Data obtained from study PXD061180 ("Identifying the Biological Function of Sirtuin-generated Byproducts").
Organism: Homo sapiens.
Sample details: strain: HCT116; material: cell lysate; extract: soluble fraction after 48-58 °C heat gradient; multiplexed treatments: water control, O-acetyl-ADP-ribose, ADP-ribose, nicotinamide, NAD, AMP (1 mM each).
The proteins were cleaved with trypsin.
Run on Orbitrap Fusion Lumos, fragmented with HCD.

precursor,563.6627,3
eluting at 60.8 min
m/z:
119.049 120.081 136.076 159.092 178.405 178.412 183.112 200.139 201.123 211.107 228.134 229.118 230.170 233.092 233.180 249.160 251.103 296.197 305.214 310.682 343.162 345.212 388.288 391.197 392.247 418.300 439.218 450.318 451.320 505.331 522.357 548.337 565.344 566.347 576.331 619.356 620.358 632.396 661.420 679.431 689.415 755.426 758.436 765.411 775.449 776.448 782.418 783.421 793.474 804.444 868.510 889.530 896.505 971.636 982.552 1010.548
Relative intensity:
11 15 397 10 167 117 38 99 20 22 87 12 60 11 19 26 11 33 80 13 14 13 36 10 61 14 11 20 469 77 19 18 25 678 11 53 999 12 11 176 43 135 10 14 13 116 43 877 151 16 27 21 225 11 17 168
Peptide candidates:
1) [TMTpro]-SLDYLNLDK[TMTpro], almost certain, 99%
Elemental formula: C64[13C]14H127N13[15N]4O23; Mass error: +1.2 ppm; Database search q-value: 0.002; Organism: Homo sapiens; Precursor neutral mass: 1687.966 Da
Fragment annotation: imm. Y at 136.076; internal LN-CO at 200.139; internal LD-CO at 201.123; internal LN at 228.134; internal LD at 229.118; cleaved tag at 305.214; internal NLD at 343.162; internal YLN at 391.197; b1 at 392.247; y1 at 451.320; b2 at 505.331; y2-H2O at 548.337; y2 at 566.347; b3 at 620.358; y3-H2O at 661.420; y3 at 679.431; a4 at 755.426; b4-H2O at 765.411; y4-NH3 at 776.448; b4 at 783.421; y4 at 793.474; a5 at 868.510; y5-NH3 at 889.530; b5 at 896.505; a6 at 982.552; b6 at 1010.548